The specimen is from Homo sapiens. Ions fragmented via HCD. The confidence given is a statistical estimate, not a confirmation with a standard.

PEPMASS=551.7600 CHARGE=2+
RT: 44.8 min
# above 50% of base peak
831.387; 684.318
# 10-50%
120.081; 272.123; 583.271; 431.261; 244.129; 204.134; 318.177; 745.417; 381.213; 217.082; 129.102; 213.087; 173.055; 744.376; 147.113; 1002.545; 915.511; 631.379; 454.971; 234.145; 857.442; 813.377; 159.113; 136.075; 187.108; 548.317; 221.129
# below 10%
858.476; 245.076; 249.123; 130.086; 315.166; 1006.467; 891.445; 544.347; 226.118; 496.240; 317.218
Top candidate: DGVFTSDFSK (90%)
Modifications: none; Formula: C49H71N11O18; Mass error: +6.9 ppm; Share of listed intensity explained: 55%; Order taken from the database: D1-G2
Peak assignments: y1 (147.113), y2 (234.145), y3 (381.213), y4 (496.240), y5 (583.271), y6 (684.318), y7 (831.387), b2 (173.055), b3 (272.123), y1-H2O (129.102), y1-NH3 (130.086), y7-H2O (813.377), a3 (244.129), internal FT-CO (221.129), internal FT (249.123), immonium F (120.081)